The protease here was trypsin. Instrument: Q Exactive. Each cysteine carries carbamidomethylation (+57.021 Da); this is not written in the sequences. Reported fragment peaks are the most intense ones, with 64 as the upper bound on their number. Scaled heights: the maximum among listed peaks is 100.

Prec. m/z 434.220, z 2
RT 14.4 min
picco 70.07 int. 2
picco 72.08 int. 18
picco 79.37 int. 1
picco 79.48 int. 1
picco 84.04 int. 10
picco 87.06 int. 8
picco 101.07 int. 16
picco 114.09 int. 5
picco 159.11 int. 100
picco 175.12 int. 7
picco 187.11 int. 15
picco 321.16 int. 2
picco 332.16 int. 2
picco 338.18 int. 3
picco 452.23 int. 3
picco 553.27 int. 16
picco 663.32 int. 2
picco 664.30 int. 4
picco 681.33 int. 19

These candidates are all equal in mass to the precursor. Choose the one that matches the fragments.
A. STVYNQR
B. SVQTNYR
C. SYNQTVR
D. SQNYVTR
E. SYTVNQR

B = SVQTNYR. b and y ions matched in the spectrum: 1 for A, 6 for B, 1 for C, 1 for D and 1 for E.

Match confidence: confident
Identified fragments:
ion	m/z
y1	175.12
y2	338.18
y3	452.23
y4	553.27
y5	681.33
b2	187.11
y2-NH3	321.16
y5-H2O	663.32
y5-NH3	664.30
y5-H2O 2+	332.16
a2	159.11
immonium V	72.08
immonium Q-NH3	84.04
immonium N	87.06
immonium Q	101.07